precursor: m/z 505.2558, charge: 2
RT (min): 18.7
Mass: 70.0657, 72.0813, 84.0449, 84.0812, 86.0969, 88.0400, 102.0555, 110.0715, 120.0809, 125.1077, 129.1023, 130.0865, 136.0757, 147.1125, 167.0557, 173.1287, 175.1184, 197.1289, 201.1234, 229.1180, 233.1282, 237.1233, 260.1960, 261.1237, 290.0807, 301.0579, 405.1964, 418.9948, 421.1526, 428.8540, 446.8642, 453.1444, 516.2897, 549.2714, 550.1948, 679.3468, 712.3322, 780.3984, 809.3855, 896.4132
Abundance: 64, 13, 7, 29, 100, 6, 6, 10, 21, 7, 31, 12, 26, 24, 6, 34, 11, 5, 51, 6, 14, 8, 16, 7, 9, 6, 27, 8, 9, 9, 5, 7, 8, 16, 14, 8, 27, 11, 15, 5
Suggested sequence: LSPYC(cam)ELK
Assignment confidence: very strong, 99%
Modifications: carbamidomethylation on C5; Chemical formula: C45H72N10O14S; Matched intensity: 79%; Backbone bonds with an ion: 6 of 7; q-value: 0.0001; Protein match: Phosphatidylethanolamine N-methyltransferase (CHO2, P05374); Position in protein: 651-658; Observed mass: 1008.497 Da; Residues the ladder does not order: C5-E6
Peak identities: {"immonium P": 70.0657, "immonium E-H2O": 84.0449, "immonium K-NH3": 84.0812, "immonium L/I": 86.0969, "immonium E": 102.0555, "y1-H2O": 129.1023, "y1-NH3": 130.0865, "immonium Y": 136.0757, "y1": 147.1125, "a2": 173.1287, "b2": 201.1234, "internal-PY-CO": 233.1282, "y2": 260.1960, "internal-PY": 261.1237, "internal-C(cam)E": 290.0807, "y6²⁺": 405.1964, "internal-PYC(cam)": 421.1526, "internal-YC(cam)E": 453.1444, "y4": 549.2714, "internal-PYC(cam)E": 550.1948, "y5": 712.3322, "y6": 809.3855, "y7": 896.4132}

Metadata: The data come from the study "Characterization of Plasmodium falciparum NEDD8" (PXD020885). The sample was sourced from Saccharomyces cerevisiae. Sample details: strain: BY4741; material: anti-HA immunoprecipitate of cell lysate; genotype: wild type; treatment: anti-HA immunoprecipitation; medium: YPD; extract: in-gel tryptic digest. Protease for the digest: trypsin. Tandem mass spectra were obtained on Q Exactive HF by means of HCD fragmentation.